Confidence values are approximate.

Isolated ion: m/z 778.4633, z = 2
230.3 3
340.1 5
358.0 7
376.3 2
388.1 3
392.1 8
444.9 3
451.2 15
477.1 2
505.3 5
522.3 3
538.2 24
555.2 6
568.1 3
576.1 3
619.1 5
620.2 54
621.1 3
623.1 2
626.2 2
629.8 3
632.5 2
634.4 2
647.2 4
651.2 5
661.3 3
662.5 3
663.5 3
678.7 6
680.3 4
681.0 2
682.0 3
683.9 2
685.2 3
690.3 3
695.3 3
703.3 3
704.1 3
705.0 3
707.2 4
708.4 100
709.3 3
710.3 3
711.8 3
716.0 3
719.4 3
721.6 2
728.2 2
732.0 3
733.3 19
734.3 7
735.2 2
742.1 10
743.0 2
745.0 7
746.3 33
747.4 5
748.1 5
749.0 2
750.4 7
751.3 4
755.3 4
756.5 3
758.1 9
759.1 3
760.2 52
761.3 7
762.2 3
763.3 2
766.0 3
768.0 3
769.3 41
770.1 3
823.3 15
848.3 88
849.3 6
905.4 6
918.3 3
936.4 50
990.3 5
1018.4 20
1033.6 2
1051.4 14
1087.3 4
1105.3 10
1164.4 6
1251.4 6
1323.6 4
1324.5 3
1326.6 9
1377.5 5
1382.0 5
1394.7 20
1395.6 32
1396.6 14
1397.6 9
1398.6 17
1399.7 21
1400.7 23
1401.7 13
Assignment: (tmtpro)-SLDLDGLSK(tmtpro)
Estimated confidence: very strong
Calculated monoisotopic mass: 1554.9114 Da
Precursor mass error: +0.4 ppm
Matched intensity: 51%
Bonds covered: 8 of 8
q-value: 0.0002
Species: Homo sapiens
Fragment annotation:
  451.2 y1
  538.2 y2
  651.2 y3
  708.4 y4
  823.3 y5
  936.4 y6
  1051.4 y7
  392.1 b1
  505.3 b2
  620.2 b3
  733.3 b4
  848.3 b5
  905.4 b6
  1018.4 b7
  1105.3 b8
  634.4 y3-NH3
  690.3 y4-H2O
  918.3 y6-H2O
  769.3 p-H2O 2+
  621.1 b3 isotope
  709.3 y4 isotope
  734.3 b4 isotope
  849.3 b5 isotope

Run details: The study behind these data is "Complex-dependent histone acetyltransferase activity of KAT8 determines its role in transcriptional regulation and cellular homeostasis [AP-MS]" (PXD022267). The sample comes from Homo sapiens. Experimental condition: strain: THP-1; material: cells, anti-FLAG immunoprecipitate; treatment: anti-FLAG pull-down; mixed bait: parental, FLAG-KANSL2, FLAG-KANSL3, FLAG-KAT8. Proteins were subjected to digestion with trypsin. Setup: Orbitrap Fusion Lumos, CID. Fragments were measured at unit resolution, so match them within 0.5 m/z.